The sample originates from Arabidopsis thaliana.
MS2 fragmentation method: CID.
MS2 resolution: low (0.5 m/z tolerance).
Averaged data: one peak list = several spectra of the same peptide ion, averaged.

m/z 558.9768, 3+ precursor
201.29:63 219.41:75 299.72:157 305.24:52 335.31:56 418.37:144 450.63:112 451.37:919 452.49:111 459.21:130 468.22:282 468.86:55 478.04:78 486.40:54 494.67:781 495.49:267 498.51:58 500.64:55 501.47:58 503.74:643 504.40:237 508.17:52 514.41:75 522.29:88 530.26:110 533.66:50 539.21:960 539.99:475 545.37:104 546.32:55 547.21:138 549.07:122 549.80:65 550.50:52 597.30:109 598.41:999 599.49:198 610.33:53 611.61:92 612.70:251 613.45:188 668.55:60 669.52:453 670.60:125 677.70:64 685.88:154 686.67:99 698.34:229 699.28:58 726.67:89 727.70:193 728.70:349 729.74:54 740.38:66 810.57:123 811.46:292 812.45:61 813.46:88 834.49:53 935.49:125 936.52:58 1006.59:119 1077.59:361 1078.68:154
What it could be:
1) [+304.2054]-GELDDTAAFK[+304.2054] | 0.99
PTMs: an iTRAQ 8-plex tag on the N-terminus and an iTRAQ 8-plex tag on K10; Theoretical neutral mass: 1673.9086 Da; Intensity explained: 58%; Order not fixed by the main ion series: G1-D5
Assigned peaks: 299.72 (y2^2), 335.31 (y3^2), 451.37 (y1), 452.49 (y1 isotope), 468.22 (b6^2), 494.67 (b7-18^2), 503.74 (b7^2), 530.26 (b8-18^2), 539.21 (b8^2), 598.41 (y2), 599.49 (y2 isotope), 612.70 (b9^2), 669.52 (y3), 670.60 (y3 isotope), 740.38 (y4), 834.49 (b5), 935.49 (b6), 936.52 (b6 isotope), 1006.59 (b7), 1077.59 (b8), 1078.68 (b8 isotope)